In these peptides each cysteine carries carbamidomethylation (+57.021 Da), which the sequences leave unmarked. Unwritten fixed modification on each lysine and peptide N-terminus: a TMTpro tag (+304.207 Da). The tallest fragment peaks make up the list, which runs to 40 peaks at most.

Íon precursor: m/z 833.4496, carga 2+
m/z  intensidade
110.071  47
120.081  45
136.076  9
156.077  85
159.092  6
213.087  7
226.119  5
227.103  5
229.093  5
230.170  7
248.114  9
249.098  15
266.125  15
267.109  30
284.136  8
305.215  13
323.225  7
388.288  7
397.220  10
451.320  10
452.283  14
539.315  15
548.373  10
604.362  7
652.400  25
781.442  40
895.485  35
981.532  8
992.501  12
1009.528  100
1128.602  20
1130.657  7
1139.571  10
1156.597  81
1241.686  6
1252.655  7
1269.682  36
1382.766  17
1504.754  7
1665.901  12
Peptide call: FSLENNFLLQH (confidence 0.99)
Calculated mass: 1664.8847 Da | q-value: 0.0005 | Precursor neutral mass: 1664.885 Da | Specificity: one end was not made by the enzyme
Fragment ions: 156.077 = y1, 284.136 = y2, 397.220 = y3, 452.283 = b1, 539.315 = b2, 652.400 = b3, 781.442 = b4, 895.485 = b5, 1009.528 = b6, 1156.597 = b7, 1269.682 = b8, 1382.766 = b9, 266.125 = y2-H2O, 267.109 = y2-NH3, 992.501 = b6-NH3, 1139.571 = b7-NH3, 1252.655 = b8-NH3, 981.532 = a6, 1128.602 = a7, 1241.686 = a8, 1665.901 = precursor, 229.093 = internal NN, 110.071 = H immonium, 120.081 = F immonium, 305.215 = whole tag

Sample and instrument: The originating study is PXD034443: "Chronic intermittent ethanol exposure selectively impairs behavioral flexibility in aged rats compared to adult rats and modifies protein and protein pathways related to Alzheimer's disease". The sample was taken from Rattus norvegicus. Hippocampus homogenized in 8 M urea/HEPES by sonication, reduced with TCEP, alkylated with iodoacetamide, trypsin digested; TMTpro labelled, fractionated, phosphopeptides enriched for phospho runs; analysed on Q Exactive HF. The proteins had been digested by trypsin. Tandem mass spectra were obtained on Q Exactive HF.